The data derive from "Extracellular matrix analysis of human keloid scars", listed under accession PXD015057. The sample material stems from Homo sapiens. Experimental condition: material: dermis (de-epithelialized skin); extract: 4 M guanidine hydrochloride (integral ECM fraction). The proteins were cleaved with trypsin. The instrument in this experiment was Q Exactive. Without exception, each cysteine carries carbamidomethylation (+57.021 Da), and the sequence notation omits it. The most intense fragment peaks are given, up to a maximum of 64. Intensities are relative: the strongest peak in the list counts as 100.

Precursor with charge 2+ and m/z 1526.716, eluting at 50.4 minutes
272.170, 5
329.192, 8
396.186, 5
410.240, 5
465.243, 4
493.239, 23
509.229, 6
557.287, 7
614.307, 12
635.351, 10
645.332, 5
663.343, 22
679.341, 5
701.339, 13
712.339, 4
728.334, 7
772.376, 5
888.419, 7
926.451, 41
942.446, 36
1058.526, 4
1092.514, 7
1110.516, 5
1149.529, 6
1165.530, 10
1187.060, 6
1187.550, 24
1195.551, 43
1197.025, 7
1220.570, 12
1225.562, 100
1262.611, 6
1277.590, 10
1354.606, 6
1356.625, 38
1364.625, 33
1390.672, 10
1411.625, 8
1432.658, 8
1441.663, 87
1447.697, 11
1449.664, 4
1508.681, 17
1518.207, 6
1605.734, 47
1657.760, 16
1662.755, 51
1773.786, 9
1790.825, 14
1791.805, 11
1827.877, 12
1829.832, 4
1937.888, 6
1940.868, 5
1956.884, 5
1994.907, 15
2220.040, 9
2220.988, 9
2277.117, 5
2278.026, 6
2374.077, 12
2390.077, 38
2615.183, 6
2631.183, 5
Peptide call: GLPGPP[Oxidation]GAP[Oxidation]GPQGFQGPPGEPGEP[Oxidation]GASGPMGPR
Confidence: 35%
Also possible: GLP[Oxidation]GPPGAP[Oxidation]GPQGFQGPPGEPGEP[Oxidation]GASGPMGPR (confidence 20%); GLP[Oxidation]GPPGAP[Oxidation]GPQGFQGPPGEP[Oxidation]GEPGASGPMGPR (confidence 20%); another sequence or form (confidence 25%)
Assigned peaks under the best match: y2 = 272.170 | y3 = 329.192 | internal P[Oxidation]GPQ = 396.186 | internal PGPP[Oxidation]GA = 493.239 | y5 = 557.287 | y6 = 614.307 | a8 = 635.351 | b8-H2O = 645.332 | b8 = 663.343 | y7 = 701.339 | y8 = 772.376 | y10 = 942.446 | b12 = 1058.526 | y23²⁺ = 1110.516 | y25²⁺ = 1195.551 | y13 = 1225.562 | b14 = 1262.611 | y14 = 1354.606 | y29²⁺ = 1364.625 | b15 = 1390.672 | y15 = 1411.625 | y31-H2O²⁺ = 1432.658 | y31²⁺ = 1441.663 | b16 = 1447.697 | y16 = 1508.681 | precursor-NH3²⁺ = 1518.207 | y17 = 1605.734 | y18 = 1662.755 | y19-NH3 = 1773.786 | y19 = 1790.825 | b20 = 1827.877 | y20 = 1937.888 | y21 = 1994.907 | y25 = 2390.077 | y28 = 2631.183